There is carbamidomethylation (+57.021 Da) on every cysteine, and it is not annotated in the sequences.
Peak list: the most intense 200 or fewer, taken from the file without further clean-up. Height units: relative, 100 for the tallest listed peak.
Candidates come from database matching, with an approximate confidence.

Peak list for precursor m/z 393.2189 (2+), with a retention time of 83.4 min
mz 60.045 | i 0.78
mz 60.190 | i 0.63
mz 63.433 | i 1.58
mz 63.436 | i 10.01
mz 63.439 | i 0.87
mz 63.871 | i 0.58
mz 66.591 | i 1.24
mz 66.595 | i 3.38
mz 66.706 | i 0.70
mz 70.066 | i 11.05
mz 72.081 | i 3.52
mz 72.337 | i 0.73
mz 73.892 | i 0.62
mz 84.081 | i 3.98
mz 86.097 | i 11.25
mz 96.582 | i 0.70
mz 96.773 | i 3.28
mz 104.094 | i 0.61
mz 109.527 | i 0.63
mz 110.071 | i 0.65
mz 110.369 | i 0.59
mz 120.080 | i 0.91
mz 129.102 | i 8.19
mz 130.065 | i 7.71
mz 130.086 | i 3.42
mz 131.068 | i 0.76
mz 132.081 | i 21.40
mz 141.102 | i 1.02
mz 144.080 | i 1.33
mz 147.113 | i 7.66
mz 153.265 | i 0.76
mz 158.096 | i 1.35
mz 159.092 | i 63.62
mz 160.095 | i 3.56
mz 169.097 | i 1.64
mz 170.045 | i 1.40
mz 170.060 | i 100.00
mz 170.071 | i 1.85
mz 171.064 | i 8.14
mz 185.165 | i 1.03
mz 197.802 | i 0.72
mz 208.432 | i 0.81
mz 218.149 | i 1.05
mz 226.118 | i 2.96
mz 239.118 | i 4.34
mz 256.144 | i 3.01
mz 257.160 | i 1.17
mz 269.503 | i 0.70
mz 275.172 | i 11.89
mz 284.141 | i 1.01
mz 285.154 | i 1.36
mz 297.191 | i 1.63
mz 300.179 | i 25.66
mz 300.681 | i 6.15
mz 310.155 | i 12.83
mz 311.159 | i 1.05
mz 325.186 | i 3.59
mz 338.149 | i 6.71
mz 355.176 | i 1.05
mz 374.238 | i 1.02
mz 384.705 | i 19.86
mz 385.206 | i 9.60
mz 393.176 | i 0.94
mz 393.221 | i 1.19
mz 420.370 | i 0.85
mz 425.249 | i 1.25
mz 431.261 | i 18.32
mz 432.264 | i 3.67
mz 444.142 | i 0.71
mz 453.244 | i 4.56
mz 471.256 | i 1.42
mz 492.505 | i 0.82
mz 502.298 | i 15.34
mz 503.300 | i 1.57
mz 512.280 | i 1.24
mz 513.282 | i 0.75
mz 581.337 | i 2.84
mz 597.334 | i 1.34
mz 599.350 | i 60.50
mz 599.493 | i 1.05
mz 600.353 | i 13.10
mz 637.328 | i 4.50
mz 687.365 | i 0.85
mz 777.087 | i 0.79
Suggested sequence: WPAGVGAK (firm)
Mods: none
Calculated mass: 784.4232 Da
Precursor mass error: +0.1 ppm
Explained intensity: 57%
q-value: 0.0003
Observed mass: 784.423 Da
Interpreted peaks: P immonium at 70.07, V immonium at 72.08, K-17 immonium at 84.08, y1-18 at 129.10, y1-17 at 130.09, internal-PA-28 at 141.10, y1 at 147.11, W immonium at 159.09, W immonium 13C at 160.10, internal-PA at 169.10, y2 at 218.15, internal-PAG at 226.12, a2 at 256.14, y3-18 at 257.16, y3 at 275.17, b2 at 284.14, internal-AGVG at 285.15, y7^2+ at 300.18, y7^2+ 13C at 300.68, internal-PAGV at 325.19, b3 at 355.18, y4 at 374.24, parent-17^2+ at 384.71, parent-17^2+ 13C at 385.21, parent^2+ at 393.22, y5 at 431.26, y5 13C at 432.26, internal-PAGVGA at 453.24, y6 at 502.30, y6 13C at 503.30, y7 at 599.35, y7 13C at 600.35

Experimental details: Sample conditions: organism: Synechococcus; treatment: cyanophage infection. Enzyme used for proteolysis: trypsin. Precursors were fragmented using HCD; instrument: Q Exactive.